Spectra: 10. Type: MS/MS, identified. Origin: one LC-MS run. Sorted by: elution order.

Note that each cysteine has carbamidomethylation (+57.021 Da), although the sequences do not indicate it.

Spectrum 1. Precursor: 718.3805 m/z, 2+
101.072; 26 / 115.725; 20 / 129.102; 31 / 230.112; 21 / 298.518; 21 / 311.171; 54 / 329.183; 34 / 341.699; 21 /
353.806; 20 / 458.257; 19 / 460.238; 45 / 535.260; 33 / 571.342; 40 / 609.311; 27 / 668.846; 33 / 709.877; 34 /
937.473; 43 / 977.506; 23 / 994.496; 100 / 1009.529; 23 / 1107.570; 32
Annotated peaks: y4 = 460.238; y8 = 937.473; y9 = 994.496; y10 = 1107.570; y12^2 = 668.846; b3 = 329.183; y1-H2O = 129.102; y11-H2O^2 = 609.311; b3-H2O = 311.171; precursor-NH3^2 = 709.877; int. TQ = 230.112; Q immonium = 101.072
Sequence: VTQIGPDHKPSEK
Reliability: very likely
Theoretical neutral mass: 1434.7467 Da | Protein's organism: Bacillus atrophaeus

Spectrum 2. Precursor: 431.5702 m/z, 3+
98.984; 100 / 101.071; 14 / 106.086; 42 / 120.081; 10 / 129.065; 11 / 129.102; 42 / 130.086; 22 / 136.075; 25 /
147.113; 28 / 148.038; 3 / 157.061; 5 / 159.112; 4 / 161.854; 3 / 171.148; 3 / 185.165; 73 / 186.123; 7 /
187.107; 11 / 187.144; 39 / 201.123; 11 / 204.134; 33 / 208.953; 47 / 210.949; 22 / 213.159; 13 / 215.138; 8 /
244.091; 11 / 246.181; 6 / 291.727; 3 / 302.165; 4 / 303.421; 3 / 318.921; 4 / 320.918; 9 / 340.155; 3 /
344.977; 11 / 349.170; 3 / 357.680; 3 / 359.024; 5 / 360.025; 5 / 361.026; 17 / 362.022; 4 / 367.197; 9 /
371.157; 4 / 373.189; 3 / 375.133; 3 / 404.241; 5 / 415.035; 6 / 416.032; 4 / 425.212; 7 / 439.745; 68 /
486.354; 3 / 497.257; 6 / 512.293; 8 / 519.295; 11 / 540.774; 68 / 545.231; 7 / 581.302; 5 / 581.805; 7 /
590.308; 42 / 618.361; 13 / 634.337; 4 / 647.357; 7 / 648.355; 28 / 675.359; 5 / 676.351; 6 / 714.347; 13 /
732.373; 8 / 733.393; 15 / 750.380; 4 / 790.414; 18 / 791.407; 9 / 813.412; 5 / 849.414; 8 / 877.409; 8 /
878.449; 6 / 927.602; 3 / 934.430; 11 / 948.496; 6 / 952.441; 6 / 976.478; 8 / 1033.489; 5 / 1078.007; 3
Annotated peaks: y1 = 147.113; y2 = 204.134; y3 = 367.197; y7^2 = 439.745; y8^2 = 497.257; y9^2 = 540.774; y10^2 = 590.308; b2 = 213.159; y1-H2O = 129.102; y1-NH3 = 130.086; y2-H2O = 186.123; y2-NH3 = 187.107; y8-NH3 = 976.478; y10-H2O^2 = 581.302; a2 = 185.165; int. LRNQ = 512.293; Q immonium = 101.071; Y immonium = 136.075; y10-H2O^2 iso1 = 581.805
Sequence: IVSDLRNQYGK
Reliability: near certain
Theoretical neutral mass: 1291.6884 Da | Protein's organism: Bacillus atrophaeus

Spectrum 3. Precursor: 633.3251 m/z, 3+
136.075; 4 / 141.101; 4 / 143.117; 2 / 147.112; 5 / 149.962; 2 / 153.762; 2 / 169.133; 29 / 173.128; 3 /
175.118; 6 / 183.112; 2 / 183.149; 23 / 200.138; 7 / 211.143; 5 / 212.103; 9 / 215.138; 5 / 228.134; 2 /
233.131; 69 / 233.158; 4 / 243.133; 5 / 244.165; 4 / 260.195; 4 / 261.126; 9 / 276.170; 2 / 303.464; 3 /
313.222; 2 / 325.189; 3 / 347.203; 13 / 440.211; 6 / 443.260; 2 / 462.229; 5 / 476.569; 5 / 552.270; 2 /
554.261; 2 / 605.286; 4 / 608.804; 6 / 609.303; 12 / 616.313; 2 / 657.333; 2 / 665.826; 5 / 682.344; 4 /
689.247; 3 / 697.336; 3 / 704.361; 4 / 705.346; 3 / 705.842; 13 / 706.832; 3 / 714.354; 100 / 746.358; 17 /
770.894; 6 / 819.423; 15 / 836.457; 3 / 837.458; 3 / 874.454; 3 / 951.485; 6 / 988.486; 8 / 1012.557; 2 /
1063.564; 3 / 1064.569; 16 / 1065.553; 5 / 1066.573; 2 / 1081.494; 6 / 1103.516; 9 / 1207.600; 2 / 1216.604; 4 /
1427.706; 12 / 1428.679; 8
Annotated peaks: y1 = 175.118; y3 = 347.203; y4 = 462.229; y5 = 609.303; y6 = 746.358; y7 = 874.454; y8 = 988.486; y9 = 1103.516; y9^2 = 552.270; y10 = 1216.604; y10^2 = 608.804; y11^2 = 665.826; y12 = 1427.706; y12^2 = 714.354; y13^2 = 770.894; y14^2 = 819.423; b2 = 261.126; y12-H2O^2 = 705.346; y12-NH3^2 = 705.842; a2 = 233.131; int. LP-CO = 183.149; int. NL-CO = 200.138; int. LP = 211.143; int. PN = 212.103; int. NL = 228.134; int. IPN = 325.189; int. PNLD = 440.211
Sequence: M[+15.9949]LPIPNLDNKHFDTAR
Reliability: near certain
Theoretical neutral mass: 1896.9516 Da | Protein's organism: Bacillus atrophaeus

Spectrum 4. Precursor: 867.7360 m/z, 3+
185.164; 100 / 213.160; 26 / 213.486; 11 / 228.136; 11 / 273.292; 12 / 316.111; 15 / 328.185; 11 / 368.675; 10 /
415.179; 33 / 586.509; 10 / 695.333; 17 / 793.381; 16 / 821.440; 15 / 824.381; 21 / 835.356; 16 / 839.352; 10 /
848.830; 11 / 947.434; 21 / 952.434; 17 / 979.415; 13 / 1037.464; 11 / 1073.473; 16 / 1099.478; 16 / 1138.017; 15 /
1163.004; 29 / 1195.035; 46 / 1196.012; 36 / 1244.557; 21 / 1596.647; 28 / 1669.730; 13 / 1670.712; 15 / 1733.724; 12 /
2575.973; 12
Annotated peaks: y5 = 695.333; y6 = 824.381; y7 = 952.434; y8 = 1099.478; y13 = 1596.647; y14 = 1733.724; y17^2 = 1037.464; y20^2 = 1195.035; y21^2 = 1244.557; b2 = 213.160; b3 = 328.185; y14-CH4SO = 1669.730; y16-NH3^2 = 979.415; a2 = 185.164; int. VQ = 228.136; int. DEA = 316.111; int. VDEA = 415.179
Sequence: IVDEAVQIHGGYGYM[+15.9949]QEYEVER
Reliability: very likely
Theoretical neutral mass: 2600.1853 Da | Protein's organism: Bacillus atrophaeus

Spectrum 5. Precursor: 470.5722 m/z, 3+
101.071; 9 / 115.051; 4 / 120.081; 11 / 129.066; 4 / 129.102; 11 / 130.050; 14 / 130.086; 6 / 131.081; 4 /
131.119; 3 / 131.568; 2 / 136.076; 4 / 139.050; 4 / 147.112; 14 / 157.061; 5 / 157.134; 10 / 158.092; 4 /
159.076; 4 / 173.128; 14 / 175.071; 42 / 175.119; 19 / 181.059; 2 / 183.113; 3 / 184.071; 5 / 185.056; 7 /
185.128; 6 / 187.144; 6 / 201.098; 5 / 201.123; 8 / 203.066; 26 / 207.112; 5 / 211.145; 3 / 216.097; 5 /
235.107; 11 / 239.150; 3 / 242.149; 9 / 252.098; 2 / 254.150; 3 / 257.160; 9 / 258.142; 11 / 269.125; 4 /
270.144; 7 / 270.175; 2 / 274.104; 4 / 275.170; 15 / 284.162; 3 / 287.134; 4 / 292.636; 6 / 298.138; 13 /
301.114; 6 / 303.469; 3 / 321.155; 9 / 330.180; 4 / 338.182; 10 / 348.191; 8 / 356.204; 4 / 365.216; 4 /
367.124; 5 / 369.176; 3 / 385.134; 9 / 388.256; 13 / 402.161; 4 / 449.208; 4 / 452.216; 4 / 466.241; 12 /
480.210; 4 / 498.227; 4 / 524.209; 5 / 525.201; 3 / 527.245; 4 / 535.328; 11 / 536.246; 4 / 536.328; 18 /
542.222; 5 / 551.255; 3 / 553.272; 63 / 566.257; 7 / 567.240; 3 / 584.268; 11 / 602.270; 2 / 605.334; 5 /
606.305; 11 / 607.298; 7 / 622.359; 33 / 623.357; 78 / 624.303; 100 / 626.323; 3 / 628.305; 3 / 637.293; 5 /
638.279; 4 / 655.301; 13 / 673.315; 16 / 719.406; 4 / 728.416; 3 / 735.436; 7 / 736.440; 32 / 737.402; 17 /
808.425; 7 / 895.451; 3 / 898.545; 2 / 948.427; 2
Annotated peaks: y1 = 175.119; y2 = 338.182; y3 = 466.241; y4 = 553.272; y5 = 624.303; y7 = 808.425; b3 = 301.114; b4 = 402.161; b7 = 673.315; y2-NH3 = 321.155; y4-NH3 = 536.246; y5-H2O = 606.305; b4-NH3 = 385.134; b6-H2O = 584.268; b7-H2O = 655.301; a1 = 101.071; a2 = 158.092; int. ASQ-H2O = 269.125; int. GDT = 274.104; int. ASQ = 287.134; Y immonium = 136.076
Sequence: QGDTLSAIASQYR
Reliability: near certain
Theoretical neutral mass: 1408.6947 Da | Protein's organism: Bacillus atrophaeus

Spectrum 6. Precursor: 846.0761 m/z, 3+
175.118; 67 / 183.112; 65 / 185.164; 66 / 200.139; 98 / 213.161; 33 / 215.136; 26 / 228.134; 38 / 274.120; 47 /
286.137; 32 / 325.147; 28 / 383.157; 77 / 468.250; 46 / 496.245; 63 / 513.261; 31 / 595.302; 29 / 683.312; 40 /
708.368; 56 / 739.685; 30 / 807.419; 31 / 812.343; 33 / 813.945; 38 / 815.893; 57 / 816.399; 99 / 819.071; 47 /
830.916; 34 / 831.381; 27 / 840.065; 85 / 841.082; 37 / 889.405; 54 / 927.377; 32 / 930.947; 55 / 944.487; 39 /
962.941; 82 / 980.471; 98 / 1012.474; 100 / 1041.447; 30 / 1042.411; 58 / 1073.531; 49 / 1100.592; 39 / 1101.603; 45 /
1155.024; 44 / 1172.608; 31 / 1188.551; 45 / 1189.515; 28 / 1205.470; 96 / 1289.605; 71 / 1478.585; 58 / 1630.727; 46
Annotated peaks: y1 = 175.118; y5 = 708.368; y6 = 807.419; y7 = 944.487; y8 = 1073.531; y9 = 1188.551; y10 = 1289.605; y14^2 = 815.893; y15^2 = 889.405; y16^2 = 962.941; y17^2 = 1012.474; y20^2 = 1155.024; b2 = 228.134; b5 = 513.261; y16-CH4SO^2 = 930.947; y17-CH4SO^2 = 980.471; b3-H2O = 325.147; b4-NH3 = 383.157; b5-NH3 = 496.245; b6-NH3 = 595.302; a2 = 200.139; precursor-H2O^3 = 840.065; int. IT = 215.136; int. DGI = 286.137; y14^2 iso1 = 816.399
Sequence: QVDGIVFM[+15.9949]GGNITDEHVEEFKR
Reliability: near certain
Theoretical neutral mass: 2535.2064 Da | Protein's organism: Bacillus atrophaeus

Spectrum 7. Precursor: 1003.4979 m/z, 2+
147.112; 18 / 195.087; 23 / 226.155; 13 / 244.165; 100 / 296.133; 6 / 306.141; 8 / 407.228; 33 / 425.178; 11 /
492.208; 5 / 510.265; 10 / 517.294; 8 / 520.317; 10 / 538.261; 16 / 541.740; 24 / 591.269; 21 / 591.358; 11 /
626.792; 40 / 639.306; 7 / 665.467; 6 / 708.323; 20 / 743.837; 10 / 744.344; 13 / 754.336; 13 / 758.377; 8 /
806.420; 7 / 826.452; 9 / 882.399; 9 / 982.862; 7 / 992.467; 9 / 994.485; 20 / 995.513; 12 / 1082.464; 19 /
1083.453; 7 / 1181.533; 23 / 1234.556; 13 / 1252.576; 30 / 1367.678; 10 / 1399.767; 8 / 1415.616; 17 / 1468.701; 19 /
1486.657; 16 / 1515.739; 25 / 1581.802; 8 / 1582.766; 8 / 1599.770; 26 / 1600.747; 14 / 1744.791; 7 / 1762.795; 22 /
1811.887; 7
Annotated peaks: y1 = 147.112; y2 = 244.165; y3 = 407.228; y4 = 520.317; y5 = 591.358; y12 = 1367.678; y14 = 1581.802; y16 = 1811.887; b2 = 195.087; b3 = 296.133; b4 = 425.178; b5 = 538.261; b6 = 639.306; b7 = 754.336; b8 = 882.399; b10 = 1082.464; b10^2 = 541.740; b11 = 1181.533; b11^2 = 591.269; b12 = 1252.576; b12^2 = 626.792; b13 = 1415.616; b13^2 = 708.323; b14 = 1486.657; b14^2 = 743.837; b15 = 1599.770; b16 = 1762.795; y2-H2O = 226.155; b12-H2O = 1234.556; b15-NH3 = 1582.766; b16-H2O = 1744.791; a5 = 510.265; precursor-H2O^2 = 994.485; int. AYA = 306.141; b14^2 iso1 = 744.344
Sequence: HGTEITDQEAVAYALYPK
Reliability: near certain
Theoretical neutral mass: 2004.9793 Da | Protein's organism: Bacillus atrophaeus
Looks chimeric with: FDQTPALNQSCDIGEIAK, charge 2, m/z 1003.98; its peaks: b4 = 492.208; y5 = 517.294; y9 = 992.467; y14 = 1515.739

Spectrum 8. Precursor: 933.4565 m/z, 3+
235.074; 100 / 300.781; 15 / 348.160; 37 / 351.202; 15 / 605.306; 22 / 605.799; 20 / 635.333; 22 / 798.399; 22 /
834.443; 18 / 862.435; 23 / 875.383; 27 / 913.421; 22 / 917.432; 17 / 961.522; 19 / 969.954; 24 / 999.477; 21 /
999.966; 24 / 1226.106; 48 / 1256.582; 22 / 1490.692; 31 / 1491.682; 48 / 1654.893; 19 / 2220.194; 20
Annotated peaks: y3 = 351.202; y5 = 635.333; y6 = 798.399; y7 = 913.421; y10 = 1256.582; y12 = 1490.692; y17^2 = 999.477; y21^2 = 1226.106; b2 = 235.074; b3 = 348.160; b11^2 = 605.306; y12 iso1 = 1491.682
Sequence: SM[+15.9949]LPEVKPSSHVYAETIDYHFFGK
Reliability: very likely
Theoretical neutral mass: 2797.3422 Da | Protein's organism: Bacillus atrophaeus

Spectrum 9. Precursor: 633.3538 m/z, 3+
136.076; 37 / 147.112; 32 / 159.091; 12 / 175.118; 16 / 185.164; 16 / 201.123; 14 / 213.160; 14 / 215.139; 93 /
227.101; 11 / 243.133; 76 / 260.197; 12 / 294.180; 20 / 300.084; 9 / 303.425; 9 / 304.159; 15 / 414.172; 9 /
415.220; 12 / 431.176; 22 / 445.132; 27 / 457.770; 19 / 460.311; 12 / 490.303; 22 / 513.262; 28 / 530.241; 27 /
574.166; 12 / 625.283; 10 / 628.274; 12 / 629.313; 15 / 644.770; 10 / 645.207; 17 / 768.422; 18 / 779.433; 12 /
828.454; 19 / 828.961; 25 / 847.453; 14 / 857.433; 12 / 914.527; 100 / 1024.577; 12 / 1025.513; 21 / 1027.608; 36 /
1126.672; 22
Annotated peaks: y1 = 147.112; y2 = 260.197; y4 = 460.311; y8 = 914.527; y8^2 = 457.770; y9 = 1027.608; y10 = 1126.672; y15^2 = 828.454; b2 = 243.133; a2 = 215.139; int. LV-CO = 185.164; int. LS = 201.123; int. LV = 213.160; int. SDLV = 415.220; int. EVDS = 431.176; y15^2 iso1 = 828.961
Sequence: LEVDSDLVIPNKDLSLK
Reliability: very likely
Theoretical neutral mass: 1897.0408 Da | Protein's organism: Bacillus atrophaeus

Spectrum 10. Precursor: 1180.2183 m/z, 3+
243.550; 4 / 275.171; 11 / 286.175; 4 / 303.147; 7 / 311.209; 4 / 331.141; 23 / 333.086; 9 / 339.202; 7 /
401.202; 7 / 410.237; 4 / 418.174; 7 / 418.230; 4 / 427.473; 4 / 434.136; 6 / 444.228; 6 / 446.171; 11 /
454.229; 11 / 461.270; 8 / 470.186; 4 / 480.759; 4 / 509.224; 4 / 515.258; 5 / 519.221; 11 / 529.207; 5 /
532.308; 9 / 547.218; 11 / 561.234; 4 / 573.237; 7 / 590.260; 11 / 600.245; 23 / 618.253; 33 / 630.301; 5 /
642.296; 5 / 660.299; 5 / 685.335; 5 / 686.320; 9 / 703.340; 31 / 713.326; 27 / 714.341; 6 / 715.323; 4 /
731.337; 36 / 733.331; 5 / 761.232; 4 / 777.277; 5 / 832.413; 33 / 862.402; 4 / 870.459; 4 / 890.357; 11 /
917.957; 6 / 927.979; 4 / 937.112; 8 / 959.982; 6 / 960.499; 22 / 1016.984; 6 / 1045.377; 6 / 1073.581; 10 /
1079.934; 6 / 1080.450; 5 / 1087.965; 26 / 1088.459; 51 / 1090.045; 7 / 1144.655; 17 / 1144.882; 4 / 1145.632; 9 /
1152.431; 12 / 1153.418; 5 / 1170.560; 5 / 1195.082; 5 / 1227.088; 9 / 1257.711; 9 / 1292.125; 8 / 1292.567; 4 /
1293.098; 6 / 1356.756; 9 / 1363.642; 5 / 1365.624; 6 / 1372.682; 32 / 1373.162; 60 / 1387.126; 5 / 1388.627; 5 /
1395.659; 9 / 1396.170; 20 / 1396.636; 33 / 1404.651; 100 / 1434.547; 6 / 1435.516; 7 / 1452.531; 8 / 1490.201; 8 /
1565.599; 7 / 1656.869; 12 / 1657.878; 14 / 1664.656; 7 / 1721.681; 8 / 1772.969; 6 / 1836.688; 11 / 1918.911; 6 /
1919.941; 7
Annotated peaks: y3 = 275.171; y5 = 461.270; y6 = 532.308; y9 = 832.413; y10 = 960.499; y10^2 = 480.759; y11 = 1073.581; y13 = 1257.711; y17 = 1656.869; y19^2 = 959.982; y21^2 = 1090.045; y23^2 = 1227.088; y26^2 = 1404.651; b3 = 286.175; b4 = 401.202; b5 = 561.234; b6 = 618.253; b7 = 731.337; y19-CH4SO^2 = 927.979; y23-CH4SO^2 = 1195.082; y26-H2O^2 = 1395.659; b6-H2O = 600.245; b7-H2O = 713.326; a6 = 590.260; a7 = 703.340; int. CGI = 331.141; int. DCG = 333.086; int. DCGI = 446.171; int. PEEN = 470.186; y26-H2O^2 iso1 = 1396.170; y17 iso1 = 1657.878
Sequence: LATDCGIPEENCFIM[+15.9949]DNGEVLALKGNEASVAGK
Reliability: near certain
Theoretical neutral mass: 3537.6426 Da | Protein's organism: Bacillus atrophaeus

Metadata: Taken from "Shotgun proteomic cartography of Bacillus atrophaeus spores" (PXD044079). Taxonomy: Bacillus atrophaeus ATCC 9372. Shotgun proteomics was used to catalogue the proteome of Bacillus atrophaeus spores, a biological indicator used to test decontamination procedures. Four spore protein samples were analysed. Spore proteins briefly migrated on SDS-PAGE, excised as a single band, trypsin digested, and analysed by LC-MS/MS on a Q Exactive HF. Conditions of this sample: strain: ATCC 9372; material: spores; extract: SDS-PAGE single band, trypsin digest. Digestion enzyme: trypsin. For these measurements the instrument was Q Exactive HF.